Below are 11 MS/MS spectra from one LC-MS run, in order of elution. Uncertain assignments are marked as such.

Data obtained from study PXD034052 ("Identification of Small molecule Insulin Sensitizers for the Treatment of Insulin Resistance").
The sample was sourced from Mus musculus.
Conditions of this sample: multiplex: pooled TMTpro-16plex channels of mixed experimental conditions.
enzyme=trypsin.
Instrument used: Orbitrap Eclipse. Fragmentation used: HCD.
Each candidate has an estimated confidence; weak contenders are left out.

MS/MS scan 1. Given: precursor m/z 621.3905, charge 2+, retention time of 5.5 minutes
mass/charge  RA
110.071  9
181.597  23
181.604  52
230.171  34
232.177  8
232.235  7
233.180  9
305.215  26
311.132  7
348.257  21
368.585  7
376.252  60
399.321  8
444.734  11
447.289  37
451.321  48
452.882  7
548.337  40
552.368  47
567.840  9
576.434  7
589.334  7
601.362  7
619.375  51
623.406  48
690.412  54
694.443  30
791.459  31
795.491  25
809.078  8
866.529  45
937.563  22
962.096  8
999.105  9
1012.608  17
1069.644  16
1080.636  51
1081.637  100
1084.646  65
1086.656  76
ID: (tmtpro)-AATAATK(tmtpro) - very high, 99%
Mass error: +2.3 ppm
Order not fixed by the main ion series: none
Peaks accounted for:
| m/z | ion |
|---|---|
| 451.321 | y1 |
| 552.368 | y2 |
| 623.406 | y3 |
| 694.443 | y4 |
| 795.491 | y5 |
| 866.529 | y6 |
| 376.252 | b1 |
| 447.289 | b2 |
| 548.337 | b3 |
| 619.375 | b4 |
| 690.412 | b5 |
| 791.459 | b6 |
| 601.362 | b4-18 |
| 348.257 | a1 |
| 305.215 | whole tag |

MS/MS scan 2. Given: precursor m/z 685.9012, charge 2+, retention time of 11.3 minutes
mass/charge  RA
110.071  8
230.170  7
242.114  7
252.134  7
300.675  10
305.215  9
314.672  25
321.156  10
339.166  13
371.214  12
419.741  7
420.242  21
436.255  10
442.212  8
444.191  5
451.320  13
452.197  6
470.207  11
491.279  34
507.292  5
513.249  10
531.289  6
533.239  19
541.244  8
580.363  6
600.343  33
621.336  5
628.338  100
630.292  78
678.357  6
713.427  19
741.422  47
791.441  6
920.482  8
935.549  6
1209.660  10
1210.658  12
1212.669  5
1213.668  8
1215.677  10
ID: (tmtpro)-MANGIEK(tmtpro) - high, 90%
Mass error: -0.5 ppm
Order not fixed by the main ion series: none
Peaks accounted for:
| m/z | ion |
|---|---|
| 451.320 | y1 |
| 580.363 | y2 |
| 935.549 | y6 |
| 436.255 | b1 |
| 507.292 | b2 |
| 621.336 | b3 |
| 678.357 | b4 |
| 791.441 | b5 |
| 920.482 | b6 |
| 305.215 | whole tag |

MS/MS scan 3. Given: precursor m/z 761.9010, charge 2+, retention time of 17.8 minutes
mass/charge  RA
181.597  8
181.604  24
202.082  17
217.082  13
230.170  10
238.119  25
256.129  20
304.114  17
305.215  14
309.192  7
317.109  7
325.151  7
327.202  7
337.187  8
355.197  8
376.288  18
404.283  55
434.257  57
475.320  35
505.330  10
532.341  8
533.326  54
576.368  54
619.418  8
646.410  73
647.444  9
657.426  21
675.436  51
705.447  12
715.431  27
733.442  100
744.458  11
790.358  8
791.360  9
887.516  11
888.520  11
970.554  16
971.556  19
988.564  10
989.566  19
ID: (tmtpro)-EVLSPGTVNSDT - very high, 99%
Mass error: +1.8 ppm
Order not fixed by the main ion series: P5-G6, V8-T12
Peaks accounted for:
| m/z | ion |
|---|---|
| 790.358 | y8 |
| 434.257 | b1 |
| 533.326 | b2 |
| 646.410 | b3 |
| 733.442 | b4 |
| 887.516 | b6 |
| 988.564 | b7 |
| 217.082 | y2-18 |
| 304.114 | y3-18 |
| 715.431 | b4-18 |
| 970.554 | b7-18 |
| 505.330 | a2 |
| 705.447 | a4 |
| 202.082 | internal-NS |
| 238.119 | internal-PGT-18 |
| 256.129 | internal-PGT |
| 317.109 | internal-NSD |
| 355.197 | internal-LSPG |
| 305.215 | whole tag |
| 888.520 | b6 M+1 |
| 971.556 | b7-18 M+1 |

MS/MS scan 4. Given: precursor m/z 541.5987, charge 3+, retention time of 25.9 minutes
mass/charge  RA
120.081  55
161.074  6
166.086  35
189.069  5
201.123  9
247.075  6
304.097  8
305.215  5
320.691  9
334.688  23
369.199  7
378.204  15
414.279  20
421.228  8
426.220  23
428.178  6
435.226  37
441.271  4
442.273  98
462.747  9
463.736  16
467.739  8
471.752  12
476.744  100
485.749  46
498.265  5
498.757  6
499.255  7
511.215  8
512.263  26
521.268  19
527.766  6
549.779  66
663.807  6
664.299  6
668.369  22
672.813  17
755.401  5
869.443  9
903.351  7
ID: (tmtpro)-HPESNTAGMDIF - very high, 99%
Mass error: +0.7 ppm
Order not fixed by the main ion series: P2-E3, M9-D10
Peaks accounted for:
| m/z | ion |
|---|---|
| 166.086 | y1 |
| 442.273 | b1 |
| 668.369 | b3 |
| 334.688 | b3(2+) |
| 755.401 | b4 |
| 378.204 | b4(2+) |
| 869.443 | b5 |
| 435.226 | b5(2+) |
| 485.749 | b6(2+) |
| 521.268 | b7(2+) |
| 549.779 | b8(2+) |
| 672.813 | b10(2+) |
| 369.199 | b4-18(2+) |
| 426.220 | b5-18(2+) |
| 476.744 | b6-18(2+) |
| 512.263 | b7-18(2+) |
| 663.807 | b10-18(2+) |
| 664.299 | b10-17(2+) |
| 414.279 | a1 |
| 161.074 | internal-GM-28 |
| 189.069 | internal-GM |
| 247.075 | internal-MD |
| 304.097 | internal-GMD |
| 428.178 | internal-PESN |
| 120.081 | immonium F |
| 305.215 | whole tag |

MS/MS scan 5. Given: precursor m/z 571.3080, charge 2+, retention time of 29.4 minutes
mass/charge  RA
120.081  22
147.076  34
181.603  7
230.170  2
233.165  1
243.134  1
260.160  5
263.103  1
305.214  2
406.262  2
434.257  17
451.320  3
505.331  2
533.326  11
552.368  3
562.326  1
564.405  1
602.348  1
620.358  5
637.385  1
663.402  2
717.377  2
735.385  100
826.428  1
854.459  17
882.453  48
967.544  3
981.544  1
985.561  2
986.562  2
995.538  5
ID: (tmtpro)-EVSDFIQ - very high, 99%
Mass error: +2.4 ppm
Order not fixed by the main ion series: none
Peaks accounted for:
| m/z | ion |
|---|---|
| 147.076 | y1 |
| 260.160 | y2 |
| 434.257 | b1 |
| 533.326 | b2 |
| 620.358 | b3 |
| 735.385 | b4 |
| 882.453 | b5 |
| 995.538 | b6 |
| 243.134 | y2-17 |
| 602.348 | b3-18 |
| 717.377 | b4-18 |
| 406.262 | a1 |
| 505.331 | a2 |
| 854.459 | a5 |
| 967.544 | a6 |
| 263.103 | internal-DF |
| 120.081 | immonium F |
| 305.214 | whole tag |

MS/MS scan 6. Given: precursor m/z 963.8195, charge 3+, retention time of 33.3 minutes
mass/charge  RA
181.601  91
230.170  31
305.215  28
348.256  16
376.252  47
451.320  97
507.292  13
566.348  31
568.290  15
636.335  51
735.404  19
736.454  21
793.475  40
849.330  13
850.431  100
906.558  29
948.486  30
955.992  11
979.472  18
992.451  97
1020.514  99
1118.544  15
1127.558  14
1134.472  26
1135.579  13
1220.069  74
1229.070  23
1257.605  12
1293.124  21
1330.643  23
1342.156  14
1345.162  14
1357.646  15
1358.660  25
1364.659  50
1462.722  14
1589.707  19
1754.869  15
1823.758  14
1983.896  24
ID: (tmtpro)-AMEVDERPTEQYS(fo)DIGGLDK(tmtpro) - moderate, 80%
Peaks accounted for:
| m/z | ion |
|---|---|
| 451.320 | y1 |
| 566.348 | y2 |
| 736.454 | y4 |
| 793.475 | y5 |
| 906.558 | y6 |
| 1754.869 | y13 |
| 955.992 | y14(2+) |
| 1020.514 | y15(2+) |
| 1127.558 | y17(2+) |
| 1257.605 | y19(2+) |
| 376.252 | b1 |
| 507.292 | b2 |
| 636.335 | b3 |
| 735.404 | b4 |
| 850.431 | b5 |
| 979.472 | b6 |
| 1135.579 | b7 |
| 568.290 | b7(2+) |
| 1462.722 | b10 |
| 1983.896 | b14 |
| 992.451 | b14(2+) |
| 1220.069 | b19(2+) |
| 1118.544 | b7-17 |
| 348.256 | a1 |
| 305.215 | whole tag |

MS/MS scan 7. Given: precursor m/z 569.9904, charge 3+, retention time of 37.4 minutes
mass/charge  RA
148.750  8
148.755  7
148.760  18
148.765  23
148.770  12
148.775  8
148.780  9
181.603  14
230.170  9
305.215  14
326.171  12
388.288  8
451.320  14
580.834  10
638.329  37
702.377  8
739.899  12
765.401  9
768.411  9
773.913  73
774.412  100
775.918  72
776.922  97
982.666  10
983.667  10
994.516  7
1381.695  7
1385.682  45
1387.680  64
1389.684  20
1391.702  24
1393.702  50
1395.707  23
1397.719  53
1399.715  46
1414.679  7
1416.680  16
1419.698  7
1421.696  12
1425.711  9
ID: no reliable match

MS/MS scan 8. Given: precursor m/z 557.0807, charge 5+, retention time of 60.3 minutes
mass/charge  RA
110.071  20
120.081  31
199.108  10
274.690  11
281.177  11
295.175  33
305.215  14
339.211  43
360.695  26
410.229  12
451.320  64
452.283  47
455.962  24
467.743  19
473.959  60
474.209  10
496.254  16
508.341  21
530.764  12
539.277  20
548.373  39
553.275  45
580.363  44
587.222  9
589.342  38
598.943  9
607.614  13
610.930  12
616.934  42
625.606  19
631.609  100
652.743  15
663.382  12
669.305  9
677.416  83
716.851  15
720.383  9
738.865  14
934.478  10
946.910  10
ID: (tmtpro)-FHMVDGNVTGEFTDLVPEK(tmtpro) plus a calcium ion in place of two protons (+37.947 Da), site not determined - high, 90%
Peaks accounted for:
| m/z | ion |
|---|---|
| 451.320 | y1 |
| 580.363 | y2 |
| 677.416 | y3 |
| 339.211 | y3(2+) |
| 738.865 | y10(2+) |
| 452.283 | b1 |
| 589.342 | b2 |
| 295.175 | b2(2+) |
| 720.383 | b3 |
| 360.695 | b3(2+) |
| 410.229 | b4(2+) |
| 934.478 | b5 |
| 467.743 | b5(2+) |
| 496.254 | b6(2+) |
| 553.275 | b7(2+) |
| 946.910 | b14(2+) |
| 110.071 | immonium H |
| 120.081 | immonium F |
| 305.215 | whole tag |

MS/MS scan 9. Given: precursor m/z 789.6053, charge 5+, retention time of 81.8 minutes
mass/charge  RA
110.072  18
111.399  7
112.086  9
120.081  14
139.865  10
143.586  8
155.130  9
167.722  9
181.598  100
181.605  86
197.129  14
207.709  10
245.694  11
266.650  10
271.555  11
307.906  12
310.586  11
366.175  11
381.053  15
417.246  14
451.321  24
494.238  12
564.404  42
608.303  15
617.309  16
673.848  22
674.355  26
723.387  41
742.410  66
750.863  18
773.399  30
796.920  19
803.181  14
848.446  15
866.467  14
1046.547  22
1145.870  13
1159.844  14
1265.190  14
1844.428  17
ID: (tmtpro)-TMELSHTELVFPYVVHELVPTADQC(cam)PVEELR at M+1 - high, 90%
Order not fixed by the main ion series: T1-S5, H6-E8, P12-C25, P26-E28, E29-R31
Peaks accounted for:
| m/z | ion |
|---|---|
| 417.246 | y3 |
| 742.410 | y6 |
| 866.467 | b5 |
| 617.309 | b8(2+) |
| 673.848 | b9(2+) |
| 723.387 | b10(2+) |
| 796.920 | b11(2+) |
| 848.446 | b5-18 |
| 608.303 | b8-18(2+) |
| 366.175 | internal-VHE |
| 110.072 | immonium H |
| 112.086 | immonium R-17 |
| 120.081 | immonium F |
| 674.355 | b9(2+) M+1 |

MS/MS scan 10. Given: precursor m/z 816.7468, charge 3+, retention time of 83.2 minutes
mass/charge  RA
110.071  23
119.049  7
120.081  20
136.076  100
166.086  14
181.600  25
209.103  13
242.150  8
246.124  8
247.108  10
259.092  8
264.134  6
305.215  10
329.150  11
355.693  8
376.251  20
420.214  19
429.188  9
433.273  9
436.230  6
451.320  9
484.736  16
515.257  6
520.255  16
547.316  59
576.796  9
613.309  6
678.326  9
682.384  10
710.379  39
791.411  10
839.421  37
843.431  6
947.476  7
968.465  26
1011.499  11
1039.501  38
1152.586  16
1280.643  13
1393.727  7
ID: (tmtpro)-AGNYEEALQLYQHAVQYF - very high, 99%
Mass error: +4.2 ppm
Order not fixed by the main ion series: Y11-Q16
Peaks accounted for:
| m/z | ion |
|---|---|
| 166.086 | y1 |
| 329.150 | y2 |
| 376.251 | b1 |
| 433.273 | b2 |
| 547.316 | b3 |
| 710.379 | b4 |
| 839.421 | b5 |
| 968.465 | b6 |
| 1039.501 | b7 |
| 1152.586 | b8 |
| 1280.643 | b9 |
| 1393.727 | b10 |
| 682.384 | a4 |
| 209.103 | internal-HA |
| 242.150 | internal-LQ |
| 259.092 | internal-EE |
| 429.188 | internal-YQH |
| 436.230 | internal-QHAV |
| 110.071 | immonium H |
| 120.081 | immonium F |
| 136.076 | immonium Y |
| 305.215 | whole tag |

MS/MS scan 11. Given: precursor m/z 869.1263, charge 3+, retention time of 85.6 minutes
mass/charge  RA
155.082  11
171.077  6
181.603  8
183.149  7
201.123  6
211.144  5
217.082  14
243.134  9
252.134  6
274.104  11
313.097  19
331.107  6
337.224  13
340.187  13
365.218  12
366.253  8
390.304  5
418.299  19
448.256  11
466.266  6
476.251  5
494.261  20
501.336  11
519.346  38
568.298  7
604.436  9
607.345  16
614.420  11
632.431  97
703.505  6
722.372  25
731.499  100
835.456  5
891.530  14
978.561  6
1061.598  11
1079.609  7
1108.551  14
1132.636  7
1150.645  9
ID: (tmtpro)-LTLVC(cam)STAPGPLELDLTGDLES - high, 90%
Mass error: +1.6 ppm
Order not fixed by the main ion series: P9-S22
Peaks accounted for:
| m/z | ion |
|---|---|
| 418.299 | b1 |
| 519.346 | b2 |
| 632.431 | b3 |
| 731.499 | b4 |
| 891.530 | b5 |
| 978.561 | b6 |
| 1079.609 | b7 |
| 1150.645 | b8 |
| 217.082 | y2-18 |
| 501.336 | b2-18 |
| 614.420 | b3-18 |
| 1061.598 | b7-18 |
| 1132.636 | b8-18 |
| 390.304 | a1 |
| 604.436 | a3 |
| 703.505 | a4 |
| 155.082 | internal-PG |
| 183.149 | internal-PL-28 |
| 211.144 | internal-PL |
| 243.134 | internal-LE |
| 252.134 | internal-PGP |
| 274.104 | internal-TGD |
| 340.187 | internal-PLE |
| 365.218 | internal-PGPL |
| 494.261 | internal-PGPLE |
| 568.298 | internal-PLELD |
| 607.345 | internal-PGPLEL |